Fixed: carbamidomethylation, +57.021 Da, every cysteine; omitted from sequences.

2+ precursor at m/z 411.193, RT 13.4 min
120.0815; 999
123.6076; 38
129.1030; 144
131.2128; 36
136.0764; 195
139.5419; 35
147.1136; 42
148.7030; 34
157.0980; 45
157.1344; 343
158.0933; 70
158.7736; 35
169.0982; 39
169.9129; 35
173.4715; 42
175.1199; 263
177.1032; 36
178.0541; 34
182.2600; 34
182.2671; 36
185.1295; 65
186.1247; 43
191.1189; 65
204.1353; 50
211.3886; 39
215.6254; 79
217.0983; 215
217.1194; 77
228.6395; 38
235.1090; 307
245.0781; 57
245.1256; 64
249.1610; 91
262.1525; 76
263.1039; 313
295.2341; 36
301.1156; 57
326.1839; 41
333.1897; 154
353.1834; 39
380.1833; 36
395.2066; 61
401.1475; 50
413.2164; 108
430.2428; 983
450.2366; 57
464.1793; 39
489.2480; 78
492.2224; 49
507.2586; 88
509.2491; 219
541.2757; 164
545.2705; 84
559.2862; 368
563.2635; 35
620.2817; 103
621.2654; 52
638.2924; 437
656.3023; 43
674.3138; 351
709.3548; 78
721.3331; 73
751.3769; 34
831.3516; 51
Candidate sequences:
* FDEPASR (confidence 99%)
Molecular formula: C35H52N10O13
Explained intensity: 55%
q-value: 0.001
Taxon: Kuenenia stuttgartiensis
Residues whose order the peaks leave open: none
Interpreted peaks: y(1) 175.1199, y(2) 262.1525, y(3) 333.1897, y(4) 430.2428, y(4)^2+ 215.6254, y(5) 559.2862, y(6) 674.3138, b(2) 263.1039, y(1)-NH3 158.0933, y(2)-NH3 245.1256, y(4)-NH3 413.2164, y(5)-H2O 541.2757, y(6)-H2O 656.3023, a(2) 235.1090, internal PA 169.0982, internal DE 245.0781, imm F 120.0815

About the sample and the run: Biological source: Candidatus Kuenenia stuttgartensis. Conditions of this sample: run type: fraction series; strain: CSTR1; material: cell extract; extract: size exclusion fraction F17 (0.5 mL); fraction: F17. The digest was prepared with trypsin. Fragmentation: HCD; instrument: Orbitrap Fusion.